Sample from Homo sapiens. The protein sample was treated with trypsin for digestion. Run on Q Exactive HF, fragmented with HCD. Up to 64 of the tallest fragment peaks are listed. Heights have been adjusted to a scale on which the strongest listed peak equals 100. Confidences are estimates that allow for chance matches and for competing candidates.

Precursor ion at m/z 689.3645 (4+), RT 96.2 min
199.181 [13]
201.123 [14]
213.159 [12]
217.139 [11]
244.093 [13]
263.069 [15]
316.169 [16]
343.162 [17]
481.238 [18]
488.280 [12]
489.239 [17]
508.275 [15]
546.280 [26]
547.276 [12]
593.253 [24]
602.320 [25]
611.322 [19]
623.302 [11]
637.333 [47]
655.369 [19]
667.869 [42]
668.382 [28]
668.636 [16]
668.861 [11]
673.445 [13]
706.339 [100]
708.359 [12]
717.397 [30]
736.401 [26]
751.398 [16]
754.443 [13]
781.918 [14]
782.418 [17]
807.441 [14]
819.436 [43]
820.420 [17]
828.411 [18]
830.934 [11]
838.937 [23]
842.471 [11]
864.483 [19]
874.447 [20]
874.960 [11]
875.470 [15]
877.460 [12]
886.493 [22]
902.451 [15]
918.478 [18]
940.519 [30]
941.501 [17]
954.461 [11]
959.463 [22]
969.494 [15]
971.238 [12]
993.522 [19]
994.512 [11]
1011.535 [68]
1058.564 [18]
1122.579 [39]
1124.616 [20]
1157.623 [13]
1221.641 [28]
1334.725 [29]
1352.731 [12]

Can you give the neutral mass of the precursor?
With 1.00728 as the proton mass, (m/z − 1.00728) × 4 = 2753.429 Da.

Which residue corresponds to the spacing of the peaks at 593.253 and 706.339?
Difference 113.086, in line with leucine or isoleucine (L/I) (residue mass 113.084).

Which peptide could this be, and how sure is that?
DGKYELLTSANEVIVEEIKDLM[Oxidation]TK - almost certain

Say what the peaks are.
508.28 → y4
623.30 → y5
751.40 → y6
864.48 → y7
993.52 → y8
1122.58 → y9
1221.64 → y10
611.32 → y10²⁺
1334.73 → y11
667.87 → y11²⁺
717.40 → y12²⁺
781.92 → y13²⁺
838.94 → y14²⁺
874.45 → y15²⁺
593.25 → b5
706.34 → b6
819.44 → b7
1058.56 → y9-CH4SO
602.32 → y10-H2O²⁺
902.45 → b8-H2O
213.16 → int VI
244.09 → int NE
343.16 → int NEV
782.42 → y13²⁺ M+1

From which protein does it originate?
General transcription factor IIH subunit 3 (GTF2H3, Q13889), residues 98 to 121.

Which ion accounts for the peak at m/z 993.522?
That's y8 at m/z 993.522, in other words the last 8 residues (EIKDLMTK), charge 1+.